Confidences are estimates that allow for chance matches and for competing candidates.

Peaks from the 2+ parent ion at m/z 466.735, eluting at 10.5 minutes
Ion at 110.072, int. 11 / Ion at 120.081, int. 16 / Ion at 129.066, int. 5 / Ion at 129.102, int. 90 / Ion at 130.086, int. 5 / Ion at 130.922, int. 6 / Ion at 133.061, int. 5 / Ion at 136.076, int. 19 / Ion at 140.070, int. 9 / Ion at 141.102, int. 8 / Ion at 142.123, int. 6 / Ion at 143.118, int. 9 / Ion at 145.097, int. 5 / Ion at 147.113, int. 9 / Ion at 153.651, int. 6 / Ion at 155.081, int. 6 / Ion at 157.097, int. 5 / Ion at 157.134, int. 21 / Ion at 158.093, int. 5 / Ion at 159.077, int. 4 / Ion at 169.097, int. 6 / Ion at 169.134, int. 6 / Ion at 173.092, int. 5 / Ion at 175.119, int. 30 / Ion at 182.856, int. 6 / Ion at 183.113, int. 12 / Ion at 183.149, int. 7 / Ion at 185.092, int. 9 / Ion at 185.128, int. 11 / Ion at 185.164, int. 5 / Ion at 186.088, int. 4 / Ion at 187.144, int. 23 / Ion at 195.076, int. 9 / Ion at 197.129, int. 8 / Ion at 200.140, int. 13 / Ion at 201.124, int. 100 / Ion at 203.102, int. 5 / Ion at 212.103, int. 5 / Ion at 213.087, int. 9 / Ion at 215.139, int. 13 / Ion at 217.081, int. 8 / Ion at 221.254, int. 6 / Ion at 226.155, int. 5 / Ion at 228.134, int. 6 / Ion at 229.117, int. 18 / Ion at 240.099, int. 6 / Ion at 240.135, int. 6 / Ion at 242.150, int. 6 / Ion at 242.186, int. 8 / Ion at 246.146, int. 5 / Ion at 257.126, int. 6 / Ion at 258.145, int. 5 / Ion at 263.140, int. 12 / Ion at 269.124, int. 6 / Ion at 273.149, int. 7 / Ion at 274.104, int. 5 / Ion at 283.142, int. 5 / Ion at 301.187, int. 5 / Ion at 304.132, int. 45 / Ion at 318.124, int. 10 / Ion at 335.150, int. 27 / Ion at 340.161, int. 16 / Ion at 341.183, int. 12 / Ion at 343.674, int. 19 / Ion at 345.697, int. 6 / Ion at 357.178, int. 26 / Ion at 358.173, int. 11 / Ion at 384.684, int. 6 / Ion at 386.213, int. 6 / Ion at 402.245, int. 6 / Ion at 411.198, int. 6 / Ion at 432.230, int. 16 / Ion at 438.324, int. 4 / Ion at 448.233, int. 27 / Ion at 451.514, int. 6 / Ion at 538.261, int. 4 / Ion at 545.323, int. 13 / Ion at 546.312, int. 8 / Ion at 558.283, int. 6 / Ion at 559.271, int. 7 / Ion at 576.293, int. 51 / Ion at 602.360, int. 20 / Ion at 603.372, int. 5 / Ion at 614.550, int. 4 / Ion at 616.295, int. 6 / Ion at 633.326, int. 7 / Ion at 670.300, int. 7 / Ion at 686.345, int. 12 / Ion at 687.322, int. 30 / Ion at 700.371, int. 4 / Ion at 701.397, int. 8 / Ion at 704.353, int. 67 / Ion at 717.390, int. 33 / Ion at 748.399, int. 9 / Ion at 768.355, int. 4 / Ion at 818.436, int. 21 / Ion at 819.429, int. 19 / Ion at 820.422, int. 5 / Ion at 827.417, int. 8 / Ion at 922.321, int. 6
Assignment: DLQQIC[Carbamidomethyl]R (very high)
Modifications: carbamidomethylation on C6 | Formula: C37H65N13O13S | Theoretical neutral mass: 931.4546 Da | Bonds covered: 5 of 6
Peak labels: {"y1-NH3": 158.093, "y1": 175.119, "a2": 201.124, "b2": 229.117, "y2-NH3": 318.124, "y2": 335.150, "b3": 357.178, "y3": 448.233, "y4-H2O": 558.283, "y4-NH3": 559.271, "y4": 576.293, "y5-NH3": 687.322, "y5": 704.353}

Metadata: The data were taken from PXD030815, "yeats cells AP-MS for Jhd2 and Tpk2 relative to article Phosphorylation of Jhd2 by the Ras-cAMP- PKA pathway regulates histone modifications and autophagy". The origin of the sample is Saccharomyces cerevisiae. The sample: material: affinity-purified protein complexes from cell lysate; medium: YPD rich medium; time: grown to OD600 1.0; extract: anti-FLAG or IgG bead affinity purification, on-bead trypsin digest. The protein sample was treated with trypsin for digestion. Note that the data were acquired on Q Exactive HF with HCD fragmentation.